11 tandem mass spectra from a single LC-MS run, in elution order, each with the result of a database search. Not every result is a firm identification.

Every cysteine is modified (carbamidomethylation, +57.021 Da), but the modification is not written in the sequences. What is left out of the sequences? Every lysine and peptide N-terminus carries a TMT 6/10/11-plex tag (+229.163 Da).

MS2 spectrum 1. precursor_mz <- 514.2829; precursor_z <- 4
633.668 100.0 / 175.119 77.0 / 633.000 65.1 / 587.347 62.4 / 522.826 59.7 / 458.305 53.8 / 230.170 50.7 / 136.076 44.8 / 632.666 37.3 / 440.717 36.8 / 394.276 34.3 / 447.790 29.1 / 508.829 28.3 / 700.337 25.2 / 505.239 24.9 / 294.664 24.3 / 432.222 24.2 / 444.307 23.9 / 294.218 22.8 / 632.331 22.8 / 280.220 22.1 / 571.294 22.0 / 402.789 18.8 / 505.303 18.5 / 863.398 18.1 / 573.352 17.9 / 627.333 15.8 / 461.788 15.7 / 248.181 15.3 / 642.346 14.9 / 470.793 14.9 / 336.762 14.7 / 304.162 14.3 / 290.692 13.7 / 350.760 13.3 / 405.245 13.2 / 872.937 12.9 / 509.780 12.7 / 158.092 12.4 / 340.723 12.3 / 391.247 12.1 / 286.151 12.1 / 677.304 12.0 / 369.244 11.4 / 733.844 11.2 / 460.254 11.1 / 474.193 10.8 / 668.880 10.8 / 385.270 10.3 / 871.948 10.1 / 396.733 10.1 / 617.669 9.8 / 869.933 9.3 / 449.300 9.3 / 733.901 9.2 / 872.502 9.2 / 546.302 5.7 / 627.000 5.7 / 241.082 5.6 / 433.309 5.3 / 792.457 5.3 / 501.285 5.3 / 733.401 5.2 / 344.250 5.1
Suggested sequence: KLSQEEYERQER with an M+1 precursor
Confidence: confident
Fragment assignments: 175.119 = y1; 304.162 = y2; 432.222 = y3; 294.664 = y4^2; 440.717 = y6^2; 505.239 = y7^2; 677.304 = y10^2; 733.844 = y11^2; 294.218 = b1^2; 350.760 = b2^2; 394.276 = b3^2; 458.305 = b4^2; 522.826 = b5^2; 587.347 = b6^2; 668.880 = b7^2; 733.401 = b8^2; 627.000 = b11^3; 158.092 = y1-NH3; 286.151 = y2-H2O; 571.294 = y4-NH3; 700.337 = y5-NH3; 863.398 = y6-NH3; 385.270 = b3-H2O^2; 449.300 = b4-H2O^2; 509.780 = parent-NH3^4; 136.076 = imm. Y; 230.170 = intact tag; 627.333 = b11^3 iso1; 733.901 = b8^2 iso1

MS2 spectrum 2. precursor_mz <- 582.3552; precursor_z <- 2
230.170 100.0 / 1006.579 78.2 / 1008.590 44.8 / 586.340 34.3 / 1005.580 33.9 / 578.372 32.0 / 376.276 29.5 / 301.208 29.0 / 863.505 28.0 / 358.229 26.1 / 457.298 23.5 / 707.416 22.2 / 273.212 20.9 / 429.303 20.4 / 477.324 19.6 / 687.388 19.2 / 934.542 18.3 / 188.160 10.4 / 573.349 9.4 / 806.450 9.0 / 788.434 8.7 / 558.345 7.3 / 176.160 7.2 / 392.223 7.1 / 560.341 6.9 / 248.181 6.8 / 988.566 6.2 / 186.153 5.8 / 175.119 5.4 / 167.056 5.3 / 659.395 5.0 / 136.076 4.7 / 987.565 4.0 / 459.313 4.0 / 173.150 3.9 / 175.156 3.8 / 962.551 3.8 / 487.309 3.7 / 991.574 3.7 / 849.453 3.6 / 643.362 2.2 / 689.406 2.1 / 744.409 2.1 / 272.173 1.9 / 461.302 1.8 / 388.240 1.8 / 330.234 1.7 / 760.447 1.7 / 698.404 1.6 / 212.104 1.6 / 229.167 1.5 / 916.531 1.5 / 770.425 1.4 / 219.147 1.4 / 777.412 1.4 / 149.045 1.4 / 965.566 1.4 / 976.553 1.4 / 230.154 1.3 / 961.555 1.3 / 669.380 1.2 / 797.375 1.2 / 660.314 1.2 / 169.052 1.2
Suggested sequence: AGVETTK
Confidence: confident
Fragment assignments: 376.276 = y1; 477.324 = y2; 578.372 = y3; 707.416 = y4; 863.505 = y6; 301.208 = b1; 358.229 = b2; 457.298 = b3; 586.340 = b4; 687.388 = b5; 788.434 = b6; 459.313 = y2-H2O; 689.406 = y4-H2O; 669.380 = b5-H2O; 770.425 = b6-H2O; 273.212 = a1; 330.234 = a2; 429.303 = a3; 558.345 = a4; 659.395 = a5; 573.349 = parent-H2O^2; 230.170 = intact tag

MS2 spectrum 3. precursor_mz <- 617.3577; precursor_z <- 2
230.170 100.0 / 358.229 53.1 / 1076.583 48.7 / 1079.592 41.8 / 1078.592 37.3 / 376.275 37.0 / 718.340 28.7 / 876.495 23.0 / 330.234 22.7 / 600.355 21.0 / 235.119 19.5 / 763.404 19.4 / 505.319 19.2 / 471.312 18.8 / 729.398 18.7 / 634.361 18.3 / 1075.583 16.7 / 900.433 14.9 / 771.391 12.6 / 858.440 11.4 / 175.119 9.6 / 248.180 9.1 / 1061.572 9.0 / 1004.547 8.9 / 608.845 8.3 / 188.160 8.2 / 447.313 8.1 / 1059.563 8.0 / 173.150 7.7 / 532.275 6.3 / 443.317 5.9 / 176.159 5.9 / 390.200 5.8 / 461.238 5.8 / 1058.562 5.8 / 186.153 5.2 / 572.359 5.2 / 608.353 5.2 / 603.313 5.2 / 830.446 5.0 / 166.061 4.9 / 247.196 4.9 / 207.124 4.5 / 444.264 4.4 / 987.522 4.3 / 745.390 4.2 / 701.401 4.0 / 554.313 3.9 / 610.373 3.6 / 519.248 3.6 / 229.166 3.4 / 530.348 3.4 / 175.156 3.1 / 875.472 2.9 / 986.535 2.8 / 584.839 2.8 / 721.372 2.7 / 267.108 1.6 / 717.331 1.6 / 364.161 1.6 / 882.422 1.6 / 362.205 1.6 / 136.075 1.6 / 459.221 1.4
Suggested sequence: AGLEEEK
Confidence: fairly confident
Fragment assignments: 376.275 = y1; 505.319 = y2; 634.361 = y3; 763.404 = y4; 876.495 = y5; 358.229 = b2; 471.312 = b3; 600.355 = b4; 729.398 = b5; 858.440 = b6; 745.390 = y4-H2O; 330.234 = a2; 443.317 = a3; 572.359 = a4; 701.401 = a5; 830.446 = a6; 608.353 = parent-H2O^2; 608.845 = parent-NH3^2; 230.170 = intact tag

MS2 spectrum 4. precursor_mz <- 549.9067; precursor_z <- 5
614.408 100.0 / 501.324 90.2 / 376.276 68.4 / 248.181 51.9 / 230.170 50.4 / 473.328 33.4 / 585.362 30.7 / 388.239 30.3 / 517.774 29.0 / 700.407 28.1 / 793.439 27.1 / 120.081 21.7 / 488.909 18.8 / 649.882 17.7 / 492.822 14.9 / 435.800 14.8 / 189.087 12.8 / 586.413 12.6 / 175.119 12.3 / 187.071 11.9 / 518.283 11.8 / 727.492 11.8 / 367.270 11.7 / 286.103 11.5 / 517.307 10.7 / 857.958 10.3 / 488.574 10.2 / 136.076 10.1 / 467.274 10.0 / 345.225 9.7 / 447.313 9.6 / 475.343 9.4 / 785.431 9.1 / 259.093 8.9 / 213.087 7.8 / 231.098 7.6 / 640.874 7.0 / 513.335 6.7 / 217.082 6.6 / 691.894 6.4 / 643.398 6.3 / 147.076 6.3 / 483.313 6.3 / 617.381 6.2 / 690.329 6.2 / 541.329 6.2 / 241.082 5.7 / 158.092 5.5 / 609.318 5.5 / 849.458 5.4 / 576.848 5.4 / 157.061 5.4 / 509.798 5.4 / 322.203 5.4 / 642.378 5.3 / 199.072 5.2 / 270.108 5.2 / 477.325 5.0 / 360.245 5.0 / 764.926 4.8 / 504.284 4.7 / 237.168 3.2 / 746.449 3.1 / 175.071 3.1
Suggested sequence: GTILISSEEGETEANNHKK with an M+1 precursor
Confidence: confident
Fragment assignments: 376.276 = y1; 367.270 = y2^2; 435.800 = y3^2; 492.822 = y4^2; 585.362 = y6^2; 649.882 = y7^2; 700.407 = y8^2; 467.274 = y8^3; 764.926 = y9^2; 793.439 = y10^2; 857.958 = y11^2; 388.239 = b2; 501.324 = b3; 614.408 = b4; 727.492 = b5; 541.329 = y5-NH3^2; 576.848 = y6-NH3^2; 640.874 = y7-H2O^2; 691.894 = y8-NH3^2; 483.313 = b3-H2O; 360.245 = a2; 473.328 = a3; 586.413 = a4; 147.076 = int. SS-CO; 157.061 = int. SS-H2O; 175.071 = int. SS; 187.071 = int. EG; 189.087 = int. SE-CO; 199.072 = int. SE-H2O; 213.087 = int. ET-H2O; 217.082 = int. SE; 231.098 = int. ET; 241.082 = int. EE-H2O; 259.093 = int. EE; 230.170 = intact tag

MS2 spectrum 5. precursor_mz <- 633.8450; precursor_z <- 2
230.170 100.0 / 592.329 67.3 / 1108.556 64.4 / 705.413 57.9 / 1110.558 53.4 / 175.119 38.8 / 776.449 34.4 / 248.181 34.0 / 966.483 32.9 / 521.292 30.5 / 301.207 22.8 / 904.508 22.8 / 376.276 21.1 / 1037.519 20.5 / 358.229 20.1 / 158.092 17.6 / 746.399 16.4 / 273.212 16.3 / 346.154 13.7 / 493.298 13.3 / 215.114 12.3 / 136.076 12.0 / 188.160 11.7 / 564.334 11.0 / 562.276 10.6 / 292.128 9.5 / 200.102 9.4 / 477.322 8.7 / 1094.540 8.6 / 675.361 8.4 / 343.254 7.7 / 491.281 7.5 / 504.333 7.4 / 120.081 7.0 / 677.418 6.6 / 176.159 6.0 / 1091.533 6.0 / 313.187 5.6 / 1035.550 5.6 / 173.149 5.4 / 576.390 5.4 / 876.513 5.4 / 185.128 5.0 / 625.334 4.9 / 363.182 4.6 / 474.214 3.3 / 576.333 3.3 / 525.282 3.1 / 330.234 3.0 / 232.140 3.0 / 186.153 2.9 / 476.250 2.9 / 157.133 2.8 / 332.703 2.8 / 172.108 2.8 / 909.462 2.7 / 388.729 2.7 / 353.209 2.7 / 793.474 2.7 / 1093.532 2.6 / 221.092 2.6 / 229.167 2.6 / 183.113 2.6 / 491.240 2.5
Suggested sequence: AGYALAQMGR
Confidence: confident
Fragment assignments: 175.119 = y1; 232.140 = y2; 363.182 = y3; 491.240 = y4; 562.276 = y5; 675.361 = y6; 746.399 = y7; 909.462 = y8; 966.483 = y9; 301.207 = b1; 358.229 = b2; 521.292 = b3; 592.329 = b4; 705.413 = b5; 776.449 = b6; 904.508 = b7; 1035.550 = b8; 158.092 = y1-NH3; 215.114 = y2-NH3; 346.154 = y3-NH3; 474.214 = y4-NH3; 273.212 = a1; 330.234 = a2; 493.298 = a3; 564.334 = a4; 677.418 = a5; 876.513 = a7; 625.334 = parent-NH3^2; 157.133 = int. AL-CO; 172.108 = int. AQ-CO; 185.128 = int. AL; 200.102 = int. AQ; 221.092 = int. GY; 292.128 = int. GYA; 313.187 = int. LAQ; 136.076 = imm. Y; 230.170 = intact tag

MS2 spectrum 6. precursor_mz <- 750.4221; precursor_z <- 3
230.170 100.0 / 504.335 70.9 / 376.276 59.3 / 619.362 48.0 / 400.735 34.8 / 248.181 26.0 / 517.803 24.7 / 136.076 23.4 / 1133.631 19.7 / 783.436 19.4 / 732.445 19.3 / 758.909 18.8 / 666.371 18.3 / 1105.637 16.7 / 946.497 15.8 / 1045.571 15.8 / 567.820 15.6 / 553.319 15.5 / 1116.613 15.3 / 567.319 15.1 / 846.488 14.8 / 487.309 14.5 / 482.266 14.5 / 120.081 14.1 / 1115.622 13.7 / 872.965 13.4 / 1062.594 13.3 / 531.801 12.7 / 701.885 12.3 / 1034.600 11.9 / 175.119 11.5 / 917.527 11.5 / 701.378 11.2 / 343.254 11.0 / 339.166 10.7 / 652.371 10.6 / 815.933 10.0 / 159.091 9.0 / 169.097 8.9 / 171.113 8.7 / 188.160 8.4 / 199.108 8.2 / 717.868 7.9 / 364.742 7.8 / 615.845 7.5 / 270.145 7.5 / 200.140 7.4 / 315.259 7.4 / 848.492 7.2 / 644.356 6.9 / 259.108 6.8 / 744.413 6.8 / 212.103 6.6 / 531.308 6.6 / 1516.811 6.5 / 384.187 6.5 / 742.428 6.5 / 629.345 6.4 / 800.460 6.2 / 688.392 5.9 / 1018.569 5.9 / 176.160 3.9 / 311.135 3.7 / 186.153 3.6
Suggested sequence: IWRDYVAPTANLDQK with an M+1 precursor
Confidence: confident
Fragment assignments: 376.276 = y1; 504.335 = y2; 619.362 = y3; 732.445 = y4; 846.488 = y5; 917.527 = y6; 1018.569 = y7; 1115.622 = y8; 343.254 = b1; 800.460 = b4; 400.735 = b4^2; 482.266 = b5^2; 1062.594 = b6; 531.801 = b6^2; 1133.631 = b7; 567.319 = b7^2; 615.845 = b8^2; 666.371 = b9^2; 701.885 = b10^2; 1516.811 = b11; 758.909 = b11^2; 872.965 = b13^2; 487.309 = y2-NH3; 783.436 = b4-NH3; 946.497 = b5-NH3; 1045.571 = b6-NH3; 1116.613 = b7-NH3; 315.259 = a1; 1034.600 = a6; 1105.637 = a7; 744.413 = parent-NH3^3; 169.097 = int. AP; 171.113 = int. VA; 199.108 = int. PT; 270.145 = int. APT; 384.187 = int. PTAN; 136.076 = imm. Y; 159.091 = imm. W; 230.170 = intact tag; 567.820 = b7^2 iso1

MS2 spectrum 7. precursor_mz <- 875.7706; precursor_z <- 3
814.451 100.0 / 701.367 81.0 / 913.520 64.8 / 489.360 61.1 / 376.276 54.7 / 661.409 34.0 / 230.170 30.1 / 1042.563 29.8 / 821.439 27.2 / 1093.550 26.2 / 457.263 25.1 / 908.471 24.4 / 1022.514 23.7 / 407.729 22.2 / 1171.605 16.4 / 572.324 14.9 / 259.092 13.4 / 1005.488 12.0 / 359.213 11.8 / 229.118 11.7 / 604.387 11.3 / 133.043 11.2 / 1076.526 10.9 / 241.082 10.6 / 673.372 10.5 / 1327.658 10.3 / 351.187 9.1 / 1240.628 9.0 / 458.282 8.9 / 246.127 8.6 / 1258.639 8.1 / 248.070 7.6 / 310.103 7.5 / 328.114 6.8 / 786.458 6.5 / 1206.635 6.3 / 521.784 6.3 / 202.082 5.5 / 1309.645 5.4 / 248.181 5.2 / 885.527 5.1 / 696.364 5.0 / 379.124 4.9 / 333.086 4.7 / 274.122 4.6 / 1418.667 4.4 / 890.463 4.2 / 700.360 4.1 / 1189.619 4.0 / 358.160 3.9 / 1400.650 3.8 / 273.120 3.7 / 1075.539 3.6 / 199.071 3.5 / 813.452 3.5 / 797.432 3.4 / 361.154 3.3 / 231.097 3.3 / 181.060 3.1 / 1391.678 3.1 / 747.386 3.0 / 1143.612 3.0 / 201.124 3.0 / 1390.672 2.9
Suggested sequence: EVNELVEESCIANSCGDLK with an M+1 precursor
Confidence: confident
Fragment assignments: 376.276 = y1; 489.360 = y2; 604.387 = y3; 661.409 = y4; 821.439 = y5; 908.471 = y6; 1022.514 = y7; 1093.550 = y8; 1206.635 = y9; 359.213 = b1; 458.282 = b2; 572.324 = b3; 701.367 = b4; 814.451 = b5; 913.520 = b6; 1042.563 = b7; 1171.605 = b8; 1258.639 = b9; 1418.667 = b10; 890.463 = y6-H2O; 1005.488 = y7-NH3; 1075.539 = y8-H2O; 1076.526 = y8-NH3; 1189.619 = y9-NH3; 797.432 = b5-NH3; 1240.628 = b9-H2O; 1400.650 = b10-H2O; 673.372 = a4; 786.458 = a5; 885.527 = a6; 1143.612 = a8; 1390.672 = a10; 201.124 = int. VE-CO; 202.082 = int. NS; 229.118 = int. VE; 231.097 = int. EE-CO; 241.082 = int. EE-H2O; 246.127 = int. CI-CO; 248.070 = int. SC; 259.092 = int. EE; 273.120 = int. ANS; 274.122 = int. CI; 333.086 = int. CGD; 358.160 = int. VEE; 361.154 = int. SCI; 133.043 = imm. C(cam); 230.170 = intact tag; 1391.678 = a10 iso1

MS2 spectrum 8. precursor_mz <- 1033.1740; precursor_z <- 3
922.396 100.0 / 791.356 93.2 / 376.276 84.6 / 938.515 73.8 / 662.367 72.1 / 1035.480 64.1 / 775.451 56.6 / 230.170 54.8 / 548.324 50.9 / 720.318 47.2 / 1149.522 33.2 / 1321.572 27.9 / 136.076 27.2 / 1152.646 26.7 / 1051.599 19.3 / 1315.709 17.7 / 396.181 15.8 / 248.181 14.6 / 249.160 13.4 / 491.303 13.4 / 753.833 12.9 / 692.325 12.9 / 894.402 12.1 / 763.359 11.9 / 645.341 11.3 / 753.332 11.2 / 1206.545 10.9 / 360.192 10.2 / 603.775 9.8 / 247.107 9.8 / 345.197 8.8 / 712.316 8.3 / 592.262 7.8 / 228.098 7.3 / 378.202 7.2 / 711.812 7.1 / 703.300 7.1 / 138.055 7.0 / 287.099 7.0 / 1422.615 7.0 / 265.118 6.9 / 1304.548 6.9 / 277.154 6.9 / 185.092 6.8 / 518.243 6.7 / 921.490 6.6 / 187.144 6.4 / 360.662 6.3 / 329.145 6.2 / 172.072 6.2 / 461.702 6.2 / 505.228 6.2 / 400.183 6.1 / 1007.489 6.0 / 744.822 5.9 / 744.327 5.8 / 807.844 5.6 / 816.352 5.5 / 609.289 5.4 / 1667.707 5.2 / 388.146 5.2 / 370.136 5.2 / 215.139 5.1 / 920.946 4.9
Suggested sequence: DCSQAMLNGDTTSGLYTIYLNGDK with an M+2 precursor
Confidence: confident
Fragment assignments: 376.276 = y1; 491.303 = y2; 548.324 = y3; 662.367 = y4; 775.451 = y5; 938.515 = y6; 1051.599 = y7; 1152.646 = y8; 1315.709 = y9; 345.197 = b1; 505.228 = b2; 592.262 = b3; 720.318 = b4; 791.356 = b5; 922.396 = b6; 1035.480 = b7; 1149.522 = b8; 1206.545 = b9; 1321.572 = b10; 1422.615 = b11; 1667.707 = b14; 645.341 = y4-NH3; 921.490 = y6-NH3; 1304.548 = b10-NH3; 692.325 = a4; 763.359 = a5; 894.402 = a6; 1007.489 = a7; 172.072 = int. NG; 187.144 = int. TI-CO; 215.139 = int. TI; 247.107 = int. YT-H2O; 249.160 = int. LY-CO; 265.118 = int. YT; 277.154 = int. LY; 287.099 = int. NGD; 360.192 = int. LYT-H2O; 378.202 = int. LYT; 388.146 = int. NGDT; 400.183 = int. LNGD; 136.076 = imm. Y; 230.170 = intact tag

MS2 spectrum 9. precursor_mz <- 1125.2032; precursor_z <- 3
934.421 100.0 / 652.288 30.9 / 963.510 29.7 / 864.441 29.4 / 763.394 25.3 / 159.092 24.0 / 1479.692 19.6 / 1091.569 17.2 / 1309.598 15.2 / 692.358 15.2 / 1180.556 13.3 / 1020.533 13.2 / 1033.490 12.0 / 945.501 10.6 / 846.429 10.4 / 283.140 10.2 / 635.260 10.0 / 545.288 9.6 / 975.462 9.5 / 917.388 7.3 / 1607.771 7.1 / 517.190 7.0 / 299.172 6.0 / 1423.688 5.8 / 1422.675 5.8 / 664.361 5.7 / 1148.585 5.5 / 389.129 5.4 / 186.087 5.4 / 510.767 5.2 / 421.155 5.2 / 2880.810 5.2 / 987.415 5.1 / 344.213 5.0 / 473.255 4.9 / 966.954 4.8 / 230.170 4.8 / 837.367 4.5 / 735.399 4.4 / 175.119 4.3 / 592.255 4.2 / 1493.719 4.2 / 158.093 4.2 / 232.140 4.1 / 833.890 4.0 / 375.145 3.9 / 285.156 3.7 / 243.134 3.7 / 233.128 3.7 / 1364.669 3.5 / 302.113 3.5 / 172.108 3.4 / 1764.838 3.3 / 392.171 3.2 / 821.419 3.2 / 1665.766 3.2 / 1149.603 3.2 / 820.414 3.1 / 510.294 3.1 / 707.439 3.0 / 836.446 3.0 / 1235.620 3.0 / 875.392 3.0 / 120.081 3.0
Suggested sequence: NSNFATVGAGSEDWVNAIEFVPGQPYCGR with an M+2 precursor
Confidence: confident
Fragment assignments: 175.119 = y1; 232.140 = y2; 392.171 = y3; 652.288 = y5; 837.367 = y7; 934.421 = y8; 1033.490 = y9; 1180.556 = y10; 1309.598 = y11; 1422.675 = y12; 1493.719 = y13; 1607.771 = y14; 344.213 = b1; 545.288 = b3; 692.358 = b4; 763.394 = b5; 864.441 = b6; 963.510 = b7; 1020.533 = b8; 1091.569 = b9; 1148.585 = b10; 1235.620 = b11; 1364.669 = b12; 1479.692 = b13; 1665.766 = b14; 1764.838 = b15; 158.093 = y1-NH3; 375.145 = y3-NH3; 635.260 = y5-NH3; 917.388 = y8-NH3; 846.429 = b6-H2O; 945.501 = b7-H2O; 664.361 = a4; 735.399 = a5; 836.446 = a6; 186.087 = int. NA; 243.134 = int. IE; 283.140 = int. PGQ; 285.156 = int. VNA; 299.172 = int. NAI; 302.113 = int. DW; 389.129 = int. GSED; 421.155 = int. PYC; 120.081 = imm. F; 159.092 = imm. W; 230.170 = intact tag; 1423.688 = y12 iso1

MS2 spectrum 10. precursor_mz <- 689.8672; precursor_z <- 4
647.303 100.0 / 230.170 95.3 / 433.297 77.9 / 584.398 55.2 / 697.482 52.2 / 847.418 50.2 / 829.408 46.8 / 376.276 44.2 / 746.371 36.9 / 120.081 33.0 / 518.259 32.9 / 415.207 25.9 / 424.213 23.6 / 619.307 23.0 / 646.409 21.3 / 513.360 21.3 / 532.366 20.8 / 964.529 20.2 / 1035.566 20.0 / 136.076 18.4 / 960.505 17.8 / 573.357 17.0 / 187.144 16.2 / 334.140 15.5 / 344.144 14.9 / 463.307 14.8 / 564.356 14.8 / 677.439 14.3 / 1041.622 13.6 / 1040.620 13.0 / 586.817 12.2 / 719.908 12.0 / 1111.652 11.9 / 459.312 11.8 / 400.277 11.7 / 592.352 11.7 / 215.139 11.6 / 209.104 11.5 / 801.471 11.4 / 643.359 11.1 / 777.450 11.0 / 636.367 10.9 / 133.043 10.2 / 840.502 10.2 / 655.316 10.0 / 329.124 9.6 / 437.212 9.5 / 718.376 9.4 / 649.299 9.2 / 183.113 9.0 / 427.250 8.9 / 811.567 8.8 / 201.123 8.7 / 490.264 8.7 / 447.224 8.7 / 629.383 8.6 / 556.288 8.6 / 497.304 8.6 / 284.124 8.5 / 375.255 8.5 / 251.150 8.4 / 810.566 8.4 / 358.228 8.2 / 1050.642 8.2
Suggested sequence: AGCEVTILFADLHAYLDNM(+15.99)K with an M+1 precursor
Confidence: tentative
Runners-up: AGCEVTILFADLHAYLDN(+0.98)M(+15.99)K (doubtful)
Either deamidation, or the instrument picked a heavier isotope.
Fragment assignments for the leading candidate: 376.276 = y1; 358.228 = b2; 518.259 = b3; 647.303 = b4; 746.371 = b5; 847.418 = b6; 960.505 = b7; 459.312 = y2-CH4SO; 573.357 = y3-CH4SO; 801.471 = y5-CH4SO; 964.529 = y6-CH4SO; 1035.566 = y7-CH4SO; 829.408 = b6-H2O; 490.264 = a3; 619.307 = a4; 718.376 = a5; 334.140 = int. FAD; 437.212 = int. ADLH; 447.224 = int. LFAD; 120.081 = imm. F; 133.043 = imm. C(cam); 136.076 = imm. Y; 230.170 = intact tag

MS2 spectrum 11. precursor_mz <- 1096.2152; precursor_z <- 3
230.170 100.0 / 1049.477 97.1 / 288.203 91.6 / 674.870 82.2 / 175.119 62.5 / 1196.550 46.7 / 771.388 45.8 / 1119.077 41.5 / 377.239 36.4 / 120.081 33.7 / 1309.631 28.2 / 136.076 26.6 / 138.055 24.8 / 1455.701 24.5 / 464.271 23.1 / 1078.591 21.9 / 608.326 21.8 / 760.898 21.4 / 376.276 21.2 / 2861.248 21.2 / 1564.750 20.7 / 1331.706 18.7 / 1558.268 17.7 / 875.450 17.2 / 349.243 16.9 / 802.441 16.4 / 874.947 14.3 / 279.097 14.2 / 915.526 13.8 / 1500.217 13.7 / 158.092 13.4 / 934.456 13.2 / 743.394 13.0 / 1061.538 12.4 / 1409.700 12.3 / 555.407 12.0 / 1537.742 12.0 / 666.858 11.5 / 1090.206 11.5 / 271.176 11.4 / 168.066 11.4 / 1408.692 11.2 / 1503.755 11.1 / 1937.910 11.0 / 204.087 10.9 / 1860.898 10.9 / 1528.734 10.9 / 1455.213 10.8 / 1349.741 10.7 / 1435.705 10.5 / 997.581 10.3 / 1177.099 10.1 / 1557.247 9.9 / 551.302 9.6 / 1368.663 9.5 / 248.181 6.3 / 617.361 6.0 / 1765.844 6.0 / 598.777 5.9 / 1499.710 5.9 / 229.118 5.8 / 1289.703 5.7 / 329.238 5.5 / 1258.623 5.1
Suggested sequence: FSSGYYDFLVEVEGDNRYIANTVELR with an M+1 precursor
Confidence: confident
Fragment assignments: 175.119 = y1; 288.203 = y2; 617.361 = y5; 802.441 = y7; 915.526 = y8; 1078.591 = y9; 674.870 = y11^2; 760.898 = y13^2; 874.947 = y15^2; 1119.077 = y19^2; 1455.213 = y25^2; 377.239 = b1; 464.271 = b2; 551.302 = b3; 608.326 = b4; 771.388 = b5; 934.456 = b6; 1049.477 = b7; 1196.550 = b8; 1309.631 = b9; 1408.692 = b10; 1537.742 = b11; 1765.844 = b13; 1937.910 = b15; 1499.710 = b24^2; 158.092 = y1-NH3; 271.176 = y2-NH3; 1331.706 = y11-NH3; 1503.755 = y13-NH3; 1860.898 = y16-NH3; 349.243 = a1; 743.394 = a5; 1090.206 = parent-NH3^3; 229.118 = int. VE; 279.097 = int. YD; 120.081 = imm. F; 136.076 = imm. Y; 230.170 = intact tag; 875.450 = y15^2 iso1; 1409.700 = b10 iso1; 1500.217 = b24^2 iso1

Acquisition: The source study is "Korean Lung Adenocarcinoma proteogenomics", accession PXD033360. The sample comes from Homo sapiens. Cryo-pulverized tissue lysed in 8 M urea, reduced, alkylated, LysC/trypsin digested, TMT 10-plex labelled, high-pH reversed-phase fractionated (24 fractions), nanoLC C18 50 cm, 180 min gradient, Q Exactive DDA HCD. Sample conditions: material: lung tissue; clinical group: never-smoker lung adenocarcinoma without EGFR or ALK alteration; extract: tryptic peptides, high-pH reversed-phase fraction, global proteome; fraction: 10. Proteolysis: trypsin. Fragmentation was carried out by HCD, with Q Exactive as the instrument.